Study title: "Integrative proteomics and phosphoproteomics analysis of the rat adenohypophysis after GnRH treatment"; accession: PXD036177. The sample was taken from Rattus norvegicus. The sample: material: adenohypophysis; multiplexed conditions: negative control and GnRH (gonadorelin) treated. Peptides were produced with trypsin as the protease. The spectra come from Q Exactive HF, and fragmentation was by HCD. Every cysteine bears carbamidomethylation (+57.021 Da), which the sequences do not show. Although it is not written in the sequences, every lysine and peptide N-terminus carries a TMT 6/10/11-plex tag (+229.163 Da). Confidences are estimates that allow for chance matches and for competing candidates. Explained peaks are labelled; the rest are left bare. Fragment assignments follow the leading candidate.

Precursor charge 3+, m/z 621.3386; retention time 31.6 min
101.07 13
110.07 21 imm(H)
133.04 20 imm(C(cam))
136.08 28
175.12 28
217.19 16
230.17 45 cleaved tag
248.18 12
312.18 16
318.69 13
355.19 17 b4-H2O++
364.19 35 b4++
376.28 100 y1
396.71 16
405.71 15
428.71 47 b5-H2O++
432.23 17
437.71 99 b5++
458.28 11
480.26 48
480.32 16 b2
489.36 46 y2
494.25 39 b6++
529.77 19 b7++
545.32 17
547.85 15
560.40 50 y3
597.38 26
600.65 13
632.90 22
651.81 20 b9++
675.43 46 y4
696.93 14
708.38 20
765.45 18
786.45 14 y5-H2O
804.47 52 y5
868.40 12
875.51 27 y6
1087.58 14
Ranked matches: {"LHCSM[Oxidation]LAEDAIK": 0.99}
PTMs: oxidation on M5; Theoretical neutral mass: 1860.9843 Da; Precursor mass error: +5.2 ppm; Share of listed intensity explained: 64%; Bond coverage: 9 of 11; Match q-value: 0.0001; Species: Rattus norvegicus; Observed mass: 1860.994 Da; Order not fixed by the main ion series: L1-H2, C3-S4